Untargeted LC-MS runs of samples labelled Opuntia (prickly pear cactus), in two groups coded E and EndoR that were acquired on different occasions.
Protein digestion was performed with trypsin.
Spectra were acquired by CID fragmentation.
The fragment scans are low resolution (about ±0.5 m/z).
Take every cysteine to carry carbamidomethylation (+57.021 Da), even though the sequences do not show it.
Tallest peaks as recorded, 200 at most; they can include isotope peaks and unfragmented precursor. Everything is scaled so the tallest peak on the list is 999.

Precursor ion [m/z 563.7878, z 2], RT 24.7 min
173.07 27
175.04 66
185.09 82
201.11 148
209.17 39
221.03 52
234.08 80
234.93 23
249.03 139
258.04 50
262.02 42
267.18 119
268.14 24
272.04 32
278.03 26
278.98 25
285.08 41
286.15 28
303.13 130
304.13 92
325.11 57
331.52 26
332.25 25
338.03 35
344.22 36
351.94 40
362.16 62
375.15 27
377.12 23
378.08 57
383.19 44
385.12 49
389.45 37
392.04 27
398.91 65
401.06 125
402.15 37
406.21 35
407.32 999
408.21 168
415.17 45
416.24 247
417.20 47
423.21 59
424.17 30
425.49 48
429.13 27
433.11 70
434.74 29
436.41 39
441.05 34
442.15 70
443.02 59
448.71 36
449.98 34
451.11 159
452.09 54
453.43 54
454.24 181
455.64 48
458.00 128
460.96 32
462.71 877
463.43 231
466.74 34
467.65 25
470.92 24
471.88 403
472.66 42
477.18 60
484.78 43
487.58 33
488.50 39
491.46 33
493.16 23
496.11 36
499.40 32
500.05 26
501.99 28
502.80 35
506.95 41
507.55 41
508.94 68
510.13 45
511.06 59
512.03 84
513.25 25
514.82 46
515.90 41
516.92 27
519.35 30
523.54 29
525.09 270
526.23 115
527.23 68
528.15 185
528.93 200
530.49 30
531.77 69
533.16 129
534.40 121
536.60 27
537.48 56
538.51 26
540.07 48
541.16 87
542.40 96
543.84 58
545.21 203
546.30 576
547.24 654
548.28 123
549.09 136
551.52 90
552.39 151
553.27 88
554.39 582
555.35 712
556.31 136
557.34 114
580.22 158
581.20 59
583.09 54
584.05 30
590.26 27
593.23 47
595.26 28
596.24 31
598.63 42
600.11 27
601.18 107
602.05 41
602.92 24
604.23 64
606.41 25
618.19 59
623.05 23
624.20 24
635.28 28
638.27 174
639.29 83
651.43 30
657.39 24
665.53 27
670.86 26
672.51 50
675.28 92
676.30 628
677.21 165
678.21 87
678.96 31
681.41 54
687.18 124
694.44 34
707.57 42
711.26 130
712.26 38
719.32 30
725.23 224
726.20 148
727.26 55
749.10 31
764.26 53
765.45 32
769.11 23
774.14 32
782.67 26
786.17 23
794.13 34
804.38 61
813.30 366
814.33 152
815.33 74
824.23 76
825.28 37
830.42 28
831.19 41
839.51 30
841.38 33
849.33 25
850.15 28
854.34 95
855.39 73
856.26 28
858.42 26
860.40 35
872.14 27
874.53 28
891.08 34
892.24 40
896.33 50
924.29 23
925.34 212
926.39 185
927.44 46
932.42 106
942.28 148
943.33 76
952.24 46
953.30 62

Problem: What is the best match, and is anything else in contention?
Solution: {"ALEHEMLQR": "99%"}

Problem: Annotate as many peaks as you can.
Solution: 175.04 y1, 303.13 y2, 416.24 y3, 547.24 y4, 676.30 y5, 813.30 y6, 407.32 y6^2, 942.28 y7, 471.88 y7^2, 185.09 b2, 451.11 b4, 580.22 b5, 711.26 b6, 925.34 y7-NH3, 462.71 y7-H2O^2, 554.39 prec-H2O^2, 417.20 y3+i, 452.09 b4+i, 548.28 y4+i, 581.20 b5+i, 677.21 y5+i, 712.26 b6+i, 814.33 y6+i, 943.33 y7+i

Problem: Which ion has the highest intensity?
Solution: The peak at m/z 407.32 is y6^2: the last 6 residues (HEMLQR), charge 2+.

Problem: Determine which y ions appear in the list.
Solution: y1, y2, y3, y4, y5, y6 and y7.

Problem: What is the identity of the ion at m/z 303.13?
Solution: Ion y2 is the peak at m/z 303.13: the last 2 residues (QR), charge 1+.